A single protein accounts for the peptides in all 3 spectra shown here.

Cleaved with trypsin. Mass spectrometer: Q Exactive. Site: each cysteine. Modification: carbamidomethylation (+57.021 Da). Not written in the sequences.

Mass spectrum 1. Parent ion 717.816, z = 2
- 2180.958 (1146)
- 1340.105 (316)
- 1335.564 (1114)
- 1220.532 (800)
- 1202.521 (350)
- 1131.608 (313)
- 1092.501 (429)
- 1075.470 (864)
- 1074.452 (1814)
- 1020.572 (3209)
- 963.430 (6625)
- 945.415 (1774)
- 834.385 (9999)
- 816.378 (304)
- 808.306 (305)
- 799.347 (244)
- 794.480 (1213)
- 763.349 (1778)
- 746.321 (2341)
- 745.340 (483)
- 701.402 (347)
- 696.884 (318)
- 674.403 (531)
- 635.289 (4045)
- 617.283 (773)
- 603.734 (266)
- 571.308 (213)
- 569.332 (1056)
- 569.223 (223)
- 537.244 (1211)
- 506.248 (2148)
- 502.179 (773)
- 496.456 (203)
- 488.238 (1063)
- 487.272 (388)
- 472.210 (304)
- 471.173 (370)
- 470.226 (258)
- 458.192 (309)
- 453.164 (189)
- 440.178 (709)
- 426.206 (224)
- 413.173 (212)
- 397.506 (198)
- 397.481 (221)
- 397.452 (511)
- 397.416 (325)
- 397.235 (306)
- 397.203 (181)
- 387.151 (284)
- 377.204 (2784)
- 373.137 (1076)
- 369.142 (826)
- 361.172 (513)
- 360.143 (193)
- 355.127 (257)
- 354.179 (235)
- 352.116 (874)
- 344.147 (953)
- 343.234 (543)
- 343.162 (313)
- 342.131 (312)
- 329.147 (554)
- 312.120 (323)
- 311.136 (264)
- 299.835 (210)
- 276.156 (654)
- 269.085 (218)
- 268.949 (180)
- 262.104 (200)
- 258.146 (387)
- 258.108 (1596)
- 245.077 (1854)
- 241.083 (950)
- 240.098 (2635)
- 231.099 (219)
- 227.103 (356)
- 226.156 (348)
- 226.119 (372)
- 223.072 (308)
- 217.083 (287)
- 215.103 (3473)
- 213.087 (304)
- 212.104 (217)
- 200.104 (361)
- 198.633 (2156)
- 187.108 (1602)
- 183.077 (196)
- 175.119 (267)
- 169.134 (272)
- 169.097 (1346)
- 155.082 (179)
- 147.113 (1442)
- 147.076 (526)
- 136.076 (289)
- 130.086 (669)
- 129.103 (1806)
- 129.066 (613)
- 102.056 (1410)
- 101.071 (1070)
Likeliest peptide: VDEQEAQEETEK
Estimated confidence: firm
Interpreted peaks:
- 147.113: y1
- 276.156: y2
- 377.204: y3
- 506.248: y4
- 635.289: y5
- 763.349: y6
- 834.385: y7
- 963.430: y8
- 1220.532: y10
- 1335.564: y11
- 215.103: b2
- 344.147: b3
- 472.210: b4
- 129.103: y1-H2O
- 130.086: y1-NH3
- 258.146: y2-H2O
- 488.238: y4-H2O
- 617.283: y5-H2O
- 745.340: y6-H2O
- 746.321: y6-NH3
- 816.378: y7-H2O
- 945.415: y8-H2O
- 1074.452: y9-NH3
- 537.244: y9-H2O 2+
- 1202.521: y10-H2O
- 187.108: a2
- 200.104: internal AQ
- 213.087: internal ET-H2O
- 217.083: internal DE-CO
- 231.099: internal ET
- 240.098: internal EQ-H2O
- 245.077: internal DE
- 258.108: internal EQ
- 311.136: internal QEA-H2O
- 329.147: internal QEA
- 342.131: internal EET-H2O
- 355.127: internal DEQ-H2O
- 360.143: internal EET
- 369.142: internal EQE-H2O
- 373.137: internal DEQ
- 387.151: internal EQE
- 458.192: internal EQEA
- 502.179: internal DEQE
- 101.071: Q immonium
- 102.056: E immonium

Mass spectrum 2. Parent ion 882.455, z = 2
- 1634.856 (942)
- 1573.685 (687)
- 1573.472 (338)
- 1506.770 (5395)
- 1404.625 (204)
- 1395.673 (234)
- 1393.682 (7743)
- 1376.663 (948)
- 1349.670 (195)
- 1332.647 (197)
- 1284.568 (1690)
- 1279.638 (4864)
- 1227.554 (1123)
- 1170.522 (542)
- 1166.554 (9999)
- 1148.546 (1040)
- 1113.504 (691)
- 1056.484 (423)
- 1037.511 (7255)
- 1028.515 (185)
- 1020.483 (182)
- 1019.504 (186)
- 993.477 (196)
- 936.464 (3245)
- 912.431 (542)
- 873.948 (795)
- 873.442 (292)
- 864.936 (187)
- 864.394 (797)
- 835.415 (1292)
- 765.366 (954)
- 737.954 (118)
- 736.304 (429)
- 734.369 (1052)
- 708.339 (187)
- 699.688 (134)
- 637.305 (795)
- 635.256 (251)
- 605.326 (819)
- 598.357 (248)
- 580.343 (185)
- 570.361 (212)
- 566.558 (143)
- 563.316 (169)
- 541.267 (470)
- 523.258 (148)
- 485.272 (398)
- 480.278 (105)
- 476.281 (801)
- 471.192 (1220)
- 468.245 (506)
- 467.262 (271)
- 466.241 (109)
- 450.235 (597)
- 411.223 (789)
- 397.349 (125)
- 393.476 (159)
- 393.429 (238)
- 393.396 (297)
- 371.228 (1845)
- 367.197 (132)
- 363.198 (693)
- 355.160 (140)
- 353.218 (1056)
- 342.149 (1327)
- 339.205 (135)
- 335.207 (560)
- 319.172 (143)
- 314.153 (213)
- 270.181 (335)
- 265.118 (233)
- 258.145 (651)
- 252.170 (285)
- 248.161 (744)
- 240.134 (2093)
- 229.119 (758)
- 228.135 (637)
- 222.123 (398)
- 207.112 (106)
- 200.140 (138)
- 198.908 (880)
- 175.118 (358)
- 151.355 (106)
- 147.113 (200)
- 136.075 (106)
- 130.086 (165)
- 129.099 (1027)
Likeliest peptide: EKLNLETTTEEISTR
Estimated confidence: firm
Interpreted peaks:
- 175.118: y1
- 363.198: y3
- 476.281: y4
- 605.326: y5
- 734.369: y6
- 835.415: y7
- 936.464: y8
- 1037.511: y9
- 1166.554: y10
- 1279.638: y11
- 1393.682: y12
- 1506.770: y13
- 1634.856: y14
- 258.145: b2
- 371.228: b3
- 485.272: b4
- 598.357: b5
- 1019.504: y9-H2O
- 1020.483: y9-NH3
- 1148.546: y10-H2O
- 1376.663: y12-NH3
- 240.134: b2-H2O
- 353.218: b3-H2O
- 467.262: b4-H2O
- 468.245: b4-NH3
- 580.343: b5-H2O
- 570.361: a5
- 873.442: precursor-H2O 2+
- 873.948: precursor-NH3 2+
- 200.140: internal LN-CO
- 228.135: internal LN
Probably co-isolated: FSSCGGGGGSFGAGGGFGSR, 2+, precursor 883.37. Ions: y3 319.172, y4 466.241, y7 637.305, y8 708.339, y9 765.366, y10 912.431, y12 1056.484, y13 1113.504, y14 1170.522, y15 1227.554, y16 1284.568

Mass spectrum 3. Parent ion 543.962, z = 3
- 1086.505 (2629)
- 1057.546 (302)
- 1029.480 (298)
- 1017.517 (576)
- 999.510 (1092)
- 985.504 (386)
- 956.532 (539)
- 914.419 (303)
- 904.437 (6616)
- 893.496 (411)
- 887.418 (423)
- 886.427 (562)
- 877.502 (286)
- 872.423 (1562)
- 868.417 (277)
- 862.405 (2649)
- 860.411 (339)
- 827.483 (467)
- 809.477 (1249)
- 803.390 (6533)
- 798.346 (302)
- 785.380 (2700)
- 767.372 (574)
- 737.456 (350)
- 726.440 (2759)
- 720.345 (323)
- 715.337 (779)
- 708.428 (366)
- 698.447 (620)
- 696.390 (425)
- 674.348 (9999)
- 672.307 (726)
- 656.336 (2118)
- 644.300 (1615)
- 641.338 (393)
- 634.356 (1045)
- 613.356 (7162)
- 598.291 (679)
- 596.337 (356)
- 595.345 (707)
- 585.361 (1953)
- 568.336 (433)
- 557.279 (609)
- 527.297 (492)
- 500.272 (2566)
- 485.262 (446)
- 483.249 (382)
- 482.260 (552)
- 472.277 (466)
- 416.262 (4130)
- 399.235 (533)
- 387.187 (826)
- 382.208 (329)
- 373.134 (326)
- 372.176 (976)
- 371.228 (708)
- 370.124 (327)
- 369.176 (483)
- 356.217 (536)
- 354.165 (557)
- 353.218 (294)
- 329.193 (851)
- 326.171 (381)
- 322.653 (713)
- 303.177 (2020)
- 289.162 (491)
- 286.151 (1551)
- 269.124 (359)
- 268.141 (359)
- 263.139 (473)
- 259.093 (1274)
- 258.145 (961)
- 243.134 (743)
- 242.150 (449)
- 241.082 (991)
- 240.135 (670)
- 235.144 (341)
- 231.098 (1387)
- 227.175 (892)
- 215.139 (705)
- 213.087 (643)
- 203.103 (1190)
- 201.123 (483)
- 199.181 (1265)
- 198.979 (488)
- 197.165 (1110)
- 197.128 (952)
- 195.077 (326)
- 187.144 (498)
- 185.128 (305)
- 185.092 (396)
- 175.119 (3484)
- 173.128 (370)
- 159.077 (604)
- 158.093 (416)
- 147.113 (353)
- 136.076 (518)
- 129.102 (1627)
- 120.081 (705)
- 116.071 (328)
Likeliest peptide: KEELLLTEEELQR
Estimated confidence: firm
Interpreted peaks:
- 175.119: y1
- 303.177: y2
- 416.262: y3
- 674.348: y5
- 803.390: y6
- 904.437: y7
- 1017.517: y8
- 258.145: b2
- 387.187: b3
- 500.272: b4
- 613.356: b5
- 726.440: b6
- 827.483: b7
- 956.532: b8
- 158.093: y1-NH3
- 286.151: y2-NH3
- 399.235: y3-NH3
- 527.297: y4-H2O
- 656.336: y5-H2O
- 785.380: y6-H2O
- 886.427: y7-H2O
- 887.418: y7-NH3
- 999.510: y8-H2O
- 240.135: b2-H2O
- 369.176: b3-H2O
- 185.092: b3-H2O 2+
- 482.260: b4-H2O
- 483.249: b4-NH3
- 595.345: b5-H2O
- 708.428: b6-H2O
- 809.477: b7-H2O
- 472.277: a4
- 585.361: a5
- 698.447: a6
- 187.144: internal LT-CO
- 197.128: internal LT-H2O
- 199.181: internal LL-CO
- 203.103: internal TE-CO
- 213.087: internal TE-H2O
- 215.139: internal LT
- 227.175: internal LL
- 231.098: internal TE
- 241.082: internal EE-H2O
- 242.150: internal LQ
- 243.134: internal EL
- 259.093: internal EE
- 354.165: internal EEL-H2O
- 356.217: internal ELL
- 372.176: internal EEL
- 485.262: internal EELL

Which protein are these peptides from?
Transcription termination factor Rho (rho, A0A0B7H1W5, Treponema phagedenis).

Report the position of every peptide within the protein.
VDEQEAQEETEK (41-52), EKLNLETTTEEISTR (251-265), KEELLLTEEELQR (472-484).

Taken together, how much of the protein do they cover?
8% coverage, from 40 of 527 residues.